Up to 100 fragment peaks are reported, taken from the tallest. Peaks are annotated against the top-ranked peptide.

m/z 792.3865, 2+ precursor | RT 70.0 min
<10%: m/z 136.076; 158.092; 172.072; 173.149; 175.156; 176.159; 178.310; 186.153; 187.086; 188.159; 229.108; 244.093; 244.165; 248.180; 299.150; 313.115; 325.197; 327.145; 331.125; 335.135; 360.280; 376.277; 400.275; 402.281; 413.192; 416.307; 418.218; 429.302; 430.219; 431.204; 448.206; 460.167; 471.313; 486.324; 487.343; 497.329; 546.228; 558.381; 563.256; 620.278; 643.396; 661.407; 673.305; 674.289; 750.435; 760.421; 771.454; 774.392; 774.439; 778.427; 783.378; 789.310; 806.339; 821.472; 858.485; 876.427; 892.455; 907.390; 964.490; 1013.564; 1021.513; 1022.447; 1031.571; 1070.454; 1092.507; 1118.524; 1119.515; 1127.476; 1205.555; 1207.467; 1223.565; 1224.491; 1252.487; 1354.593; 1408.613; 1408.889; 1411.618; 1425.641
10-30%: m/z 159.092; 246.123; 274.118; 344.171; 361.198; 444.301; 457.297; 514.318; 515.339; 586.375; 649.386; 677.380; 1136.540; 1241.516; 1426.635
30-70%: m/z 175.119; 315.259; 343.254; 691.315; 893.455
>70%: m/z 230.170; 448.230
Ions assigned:
m/z 136.076: imm(Y)
m/z 158.092: y1-NH3
m/z 159.092: imm(W)
m/z 172.072: int(NG)
m/z 175.119: y1
m/z 230.170: whole tag
m/z 244.093: int(DAG)
m/z 246.123: int(SW-CO)
m/z 274.118: int(SW)
m/z 315.259: a1
m/z 331.125: int(AGDS)
m/z 335.135: int(NGY)
m/z 343.254: b1
m/z 344.171: y2-NH3
m/z 361.198: y2
m/z 429.302: a2
m/z 430.219: y3-H2O
m/z 431.204: y3-NH3
m/z 448.230: y3
m/z 457.297: b2
m/z 486.324: a3
m/z 514.318: b3
m/z 546.228: y4-NH3
m/z 563.256: y4
m/z 620.278: y5
m/z 649.386: a4
m/z 673.305: y6-H2O
m/z 674.289: y6-NH3
m/z 677.380: b4
m/z 691.315: y6
m/z 750.435: a5
m/z 760.421: b5-H2O
m/z 778.427: b5
m/z 783.378: precursor-H2O++
m/z 789.310: y7-NH3
m/z 806.339: y7
m/z 876.427: b6-NH3
m/z 893.455: b6
m/z 907.390: y8
m/z 964.490: b7
m/z 1021.513: b8
m/z 1070.454: y9
m/z 1118.524: b9-H2O
m/z 1119.515: b9-NH3
m/z 1127.476: y10
m/z 1136.540: b9
m/z 1205.555: b10-H2O
m/z 1223.565: b10
m/z 1224.491: y11-NH3
m/z 1241.516: y11
Sequence: (+229.16)-LNGYTDAGDSWR [99%]
Modified residues: a TMT 6/10/11-plex tag on the N-terminus; Chemical formula: C66[13C]4H103N18[15N]O23; Calculated monoisotopic mass: 1582.7579 Da; Precursor error: +0.4 ppm; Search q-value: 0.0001; Protein match: Angiotensin-converting enzyme (Ace, P09470); Residues: 820-831; Species: Mus musculus; Order taken from the database: none

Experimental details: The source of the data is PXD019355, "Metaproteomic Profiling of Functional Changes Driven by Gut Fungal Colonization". The sample was obtained from Mus musculus. Sample conditions: material: jejunal tissue. Digestion of the proteins employed trypsin. MS2 spectra: HCD, acquired on Orbitrap Fusion Lumos.